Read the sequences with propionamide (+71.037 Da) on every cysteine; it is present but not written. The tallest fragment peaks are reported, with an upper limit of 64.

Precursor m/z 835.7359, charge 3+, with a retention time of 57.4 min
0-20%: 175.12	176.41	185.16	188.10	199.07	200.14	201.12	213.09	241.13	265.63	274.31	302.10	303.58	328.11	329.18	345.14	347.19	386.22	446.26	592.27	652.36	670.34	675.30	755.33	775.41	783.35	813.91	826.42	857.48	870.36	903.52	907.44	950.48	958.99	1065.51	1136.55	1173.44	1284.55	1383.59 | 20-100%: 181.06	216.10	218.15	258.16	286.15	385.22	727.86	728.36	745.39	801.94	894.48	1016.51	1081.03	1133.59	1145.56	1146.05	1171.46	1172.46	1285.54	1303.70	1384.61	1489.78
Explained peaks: 216.10 [b2], 1081.03 [y19^2+], 1145.56 [y20^2+], 1016.51 [y18^2+], 894.48 [y16^2+], 218.15 [y2], 1489.78 [y13], 1303.70 [y12], 745.39 [y13^2+], 1133.59 [y10], 801.94 [y14^2+], 1136.55 [y20-H2O^2+], 199.07 [b2-NH3], 958.99 [y17^2+], 345.14 [b3], 347.19 [y3], 652.36 [y12^2+], 328.11 [b3-NH3], 329.18 [y3-H2O], 775.41 [y7], 188.10 [a2], 903.52 [y8], 446.26 [y4], 302.10 [internal-DEG], 201.12 [y2-NH3], 200.14 [y2-H2O], 950.48 [y17-NH3^2+]
Potential peptides:
#1 SQEEDEGQLWGLTEKETVVEAK - firm
PTMs: none
Chemical formula: C107H169N27O42
Calculated mass: 2504.1918 Da
Source protein: Nestin (NES, A0AAA9SDR8)
Position in protein: 493-514
Species: Bos taurus

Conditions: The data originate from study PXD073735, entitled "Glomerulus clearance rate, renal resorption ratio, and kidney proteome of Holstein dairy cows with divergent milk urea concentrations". Origin (species): Bos taurus. Protease for the digest: trypsin. Data acquired on Q Exactive HF.